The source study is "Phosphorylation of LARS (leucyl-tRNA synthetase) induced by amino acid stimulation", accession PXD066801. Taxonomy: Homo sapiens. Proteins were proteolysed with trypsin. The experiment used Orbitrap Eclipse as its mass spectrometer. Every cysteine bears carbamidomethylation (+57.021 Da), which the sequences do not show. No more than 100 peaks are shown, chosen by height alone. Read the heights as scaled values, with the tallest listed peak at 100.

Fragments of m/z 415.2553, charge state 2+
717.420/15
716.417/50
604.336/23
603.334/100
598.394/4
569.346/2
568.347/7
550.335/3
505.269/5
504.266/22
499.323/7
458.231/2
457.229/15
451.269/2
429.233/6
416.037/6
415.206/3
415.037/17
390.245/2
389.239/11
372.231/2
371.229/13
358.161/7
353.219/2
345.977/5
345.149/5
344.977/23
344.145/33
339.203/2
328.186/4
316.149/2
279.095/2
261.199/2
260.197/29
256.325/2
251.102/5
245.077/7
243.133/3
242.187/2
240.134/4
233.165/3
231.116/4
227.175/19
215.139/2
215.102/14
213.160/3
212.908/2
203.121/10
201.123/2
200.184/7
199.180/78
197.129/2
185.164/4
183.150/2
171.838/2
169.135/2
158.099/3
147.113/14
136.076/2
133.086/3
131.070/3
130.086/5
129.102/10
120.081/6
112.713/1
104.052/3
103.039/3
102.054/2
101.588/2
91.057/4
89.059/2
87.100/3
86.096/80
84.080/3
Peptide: IIVDELK (confident, 99%)
Elemental formula: C38H68N8O12 | Precursor mass error: +0.5 ppm | Bond coverage: 6 of 6 | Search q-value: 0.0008 | Protein: Small ribosomal subunit protein RACK1 (RACK1, P63244) | Residues: 265-271 | Observed mass: 828.496 Da | Order not shown by the fragments: none
Peaks accounted for:
| m/z | ion |
|---|---|
| 147.113 | y1 |
| 260.197 | y2 |
| 389.239 | y3 |
| 504.266 | y4 |
| 603.334 | y5 |
| 716.417 | y6 |
| 227.175 | b2 |
| 129.102 | y1-18 |
| 130.086 | y1-17 |
| 242.187 | y2-18 |
| 371.229 | y3-18 |
| 199.180 | a2 |
| 185.164 | IV-28 internal |
| 213.160 | IV internal |
| 215.102 | VD internal |
| 215.139 | EL-28 internal |
| 243.133 | EL internal |
| 245.077 | DE internal |
| 328.186 | IVD internal |
| 344.145 | VDE internal |
| 358.161 | DEL internal |
| 457.229 | IVDE internal |
| 84.080 | Imm-K-17 |
| 86.096 | Imm-L/I |
| 102.054 | Imm-E |
| 87.100 | Imm-L/I M+1 |
| 200.184 | a2 M+1 |
| 261.199 | y2 M+1 |
| 345.149 | VDE internal M+1 |
| 372.231 | y3-18 M+1 |
| 390.245 | y3 M+1 |
| 458.231 | IVDE internal M+1 |
| 505.269 | y4 M+1 |
| 604.336 | y5 M+1 |
| 717.420 | y6 M+1 |